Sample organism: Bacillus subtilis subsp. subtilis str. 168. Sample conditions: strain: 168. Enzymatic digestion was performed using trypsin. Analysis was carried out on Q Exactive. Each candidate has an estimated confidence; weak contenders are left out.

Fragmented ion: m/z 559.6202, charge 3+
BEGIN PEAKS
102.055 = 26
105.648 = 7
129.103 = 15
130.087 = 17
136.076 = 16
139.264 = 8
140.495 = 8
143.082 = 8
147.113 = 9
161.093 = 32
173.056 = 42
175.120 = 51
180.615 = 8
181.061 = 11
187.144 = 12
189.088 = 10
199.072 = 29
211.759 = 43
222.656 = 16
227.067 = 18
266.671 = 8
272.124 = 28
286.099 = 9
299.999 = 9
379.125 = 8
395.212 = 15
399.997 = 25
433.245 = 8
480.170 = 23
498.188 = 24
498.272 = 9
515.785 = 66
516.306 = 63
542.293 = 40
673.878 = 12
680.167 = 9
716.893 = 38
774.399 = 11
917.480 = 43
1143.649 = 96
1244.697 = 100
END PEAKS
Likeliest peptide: EDSTTLLQTEDLRR
Match confidence: 99%
Other possibilities: none
Mods: none | Formula: C68H117N21O28 | Precursor error: +0.6 ppm | Explained intensity: 51% | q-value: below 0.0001 | Source protein: Single-stranded-DNA-specific exonuclease RecJ (recJ, O32044) | Measured neutral mass: 1675.839 Da
Peak annotations:
175.120	y1
222.656	y3++
395.212	y6++
917.480	y7
515.785	y8++
1143.649	y9
1244.697	y10
716.893	y12++
774.399	y13++
227.067	b2-H2O
102.055	a1
161.093	int(ST-CO)
189.088	int(ST)